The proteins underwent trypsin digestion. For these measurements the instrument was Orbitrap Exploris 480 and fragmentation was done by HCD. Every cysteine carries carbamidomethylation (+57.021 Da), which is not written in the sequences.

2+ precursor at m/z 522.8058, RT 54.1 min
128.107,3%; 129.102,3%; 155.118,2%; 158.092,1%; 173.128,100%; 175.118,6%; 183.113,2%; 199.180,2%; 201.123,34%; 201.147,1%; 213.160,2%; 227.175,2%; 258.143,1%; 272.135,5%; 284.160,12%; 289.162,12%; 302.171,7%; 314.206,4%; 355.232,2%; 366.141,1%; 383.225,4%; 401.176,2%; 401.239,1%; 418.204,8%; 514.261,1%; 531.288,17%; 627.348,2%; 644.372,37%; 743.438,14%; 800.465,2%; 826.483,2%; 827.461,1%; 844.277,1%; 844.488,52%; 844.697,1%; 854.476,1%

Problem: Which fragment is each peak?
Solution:
173.13,a2
844.49,y7
644.37,y5
201.12,b2
531.29,y4
743.44,y6
289.16,y2
284.16,b3-H2O
418.20,y3
302.17,b3
175.12,y1
272.14,y2-NH3
314.21,TVL internal
383.23,b4-H2O
401.18,y3-NH3
183.11,b2-H2O
627.35,y5-NH3
199.18,LI-CO internal
826.48,y7-H2O
213.16,VL internal
227.18,LI internal
514.26,y4-NH3
401.24,b4
827.46,y7-NH3
158.09,y1-NH3

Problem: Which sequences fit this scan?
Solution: TVTVLIENR 99%

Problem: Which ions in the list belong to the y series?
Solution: y1, y2, y3, y4, y5, y6 and y7.

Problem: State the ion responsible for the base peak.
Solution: m/z 173.128 represents a2, namely the first 2 residues (TV), charge 1+, minus CO.